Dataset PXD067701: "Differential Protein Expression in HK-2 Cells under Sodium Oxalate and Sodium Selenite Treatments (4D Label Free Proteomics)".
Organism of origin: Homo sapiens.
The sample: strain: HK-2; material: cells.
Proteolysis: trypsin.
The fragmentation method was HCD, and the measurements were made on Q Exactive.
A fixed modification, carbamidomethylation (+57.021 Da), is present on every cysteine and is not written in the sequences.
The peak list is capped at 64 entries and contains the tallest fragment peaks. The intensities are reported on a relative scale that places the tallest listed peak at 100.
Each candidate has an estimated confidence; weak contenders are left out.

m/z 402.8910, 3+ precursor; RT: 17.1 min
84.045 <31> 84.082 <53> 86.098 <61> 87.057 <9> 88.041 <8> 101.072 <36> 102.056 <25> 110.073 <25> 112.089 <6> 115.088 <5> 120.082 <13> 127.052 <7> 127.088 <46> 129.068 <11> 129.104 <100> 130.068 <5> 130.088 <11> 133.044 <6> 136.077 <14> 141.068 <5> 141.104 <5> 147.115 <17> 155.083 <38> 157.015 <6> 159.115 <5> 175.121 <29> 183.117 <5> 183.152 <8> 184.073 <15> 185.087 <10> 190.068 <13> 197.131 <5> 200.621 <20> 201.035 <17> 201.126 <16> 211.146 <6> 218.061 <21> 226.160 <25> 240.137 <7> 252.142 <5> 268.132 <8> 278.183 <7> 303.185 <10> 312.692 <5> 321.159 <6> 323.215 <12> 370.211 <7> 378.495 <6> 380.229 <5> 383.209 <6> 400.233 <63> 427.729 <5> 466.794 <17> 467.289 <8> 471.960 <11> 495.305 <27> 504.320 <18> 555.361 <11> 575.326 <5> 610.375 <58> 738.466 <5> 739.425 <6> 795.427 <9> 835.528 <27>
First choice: GCGPPKPLPAGR
Assignment confidence: confident
Calculated monoisotopic mass: 1205.6339 Da; Error: +14.3 ppm; Bond coverage: 9 of 11; Taxon: Homo sapiens; Precursor neutral mass: 1205.651 Da; Cleavage: one end was not made by the enzyme; Residues the ladder does not order: P7-L8, A10-G11
Fragment ions: 175.12 [y1]; 303.19 [y3]; 400.23 [y4]; 200.62 [y4^2]; 610.38 [y6]; 738.47 [y7]; 835.53 [y8]; 466.79 [y9^2]; 495.31 [y10^2]; 575.33 [y11^2]; 218.06 [b2]; 383.21 [y4-NH3]; 190.07 [a2]; 84.08 [imm(K-NH3)]; 86.10 [imm(L/I)]; 112.09 [imm(R-NH3)]; 133.04 [imm(C(cam))]